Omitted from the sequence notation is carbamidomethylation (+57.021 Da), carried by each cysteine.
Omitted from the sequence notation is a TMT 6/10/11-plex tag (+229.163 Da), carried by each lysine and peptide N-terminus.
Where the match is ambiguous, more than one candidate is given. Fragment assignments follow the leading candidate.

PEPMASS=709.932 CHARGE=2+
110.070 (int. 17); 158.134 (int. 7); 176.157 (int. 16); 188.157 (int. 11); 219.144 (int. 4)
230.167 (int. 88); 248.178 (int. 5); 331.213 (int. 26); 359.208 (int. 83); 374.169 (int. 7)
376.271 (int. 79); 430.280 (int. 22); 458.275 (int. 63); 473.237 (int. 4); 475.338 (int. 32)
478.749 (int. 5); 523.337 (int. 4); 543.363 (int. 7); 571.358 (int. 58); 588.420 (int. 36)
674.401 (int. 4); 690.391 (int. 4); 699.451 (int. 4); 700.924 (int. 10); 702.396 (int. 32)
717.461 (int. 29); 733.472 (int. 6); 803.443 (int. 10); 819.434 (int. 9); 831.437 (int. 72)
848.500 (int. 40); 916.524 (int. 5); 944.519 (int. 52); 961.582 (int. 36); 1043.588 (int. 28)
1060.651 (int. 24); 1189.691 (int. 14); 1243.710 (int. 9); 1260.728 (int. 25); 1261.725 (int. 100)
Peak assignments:
376.271	y1
475.338	y2
588.420	y3
717.461	y4
848.500	y5
961.582	y6
1060.651	y7
359.208	b1
458.275	b2
571.358	b3
702.396	b4
831.437	b5
944.519	b6
1043.588	b7
699.451	y4-H2O
331.213	a1
430.280	a2
543.363	a3
674.401	a4
803.443	a5
916.524	a6
700.924	parent-H2O 2+
374.169	int(LME)
473.237	int(VLME)
230.167	intact tag
Proposed peptide: EVLMELVK
Conf.: confident
Mods: only the fixed ones
Formula: C59[13C]8H117N11[15N]2O17S
Monoisotopic mass: 1417.8620 Da
Share of listed intensity explained: 78%
Cleavages seen: 7 of 7
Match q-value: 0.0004
Protein's organism: Nematostella vectensis
Measured neutral mass: 1417.849 Da

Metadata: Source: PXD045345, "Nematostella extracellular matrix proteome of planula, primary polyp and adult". The material is from Nematostella vectensis. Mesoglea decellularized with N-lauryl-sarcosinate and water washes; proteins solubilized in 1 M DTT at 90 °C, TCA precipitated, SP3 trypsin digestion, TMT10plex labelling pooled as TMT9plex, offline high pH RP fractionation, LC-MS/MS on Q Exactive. Recorded for this sample: material: decellularized mesoglea (extracellular matrix). The digest was prepared with trypsin. MS used: Q Exactive.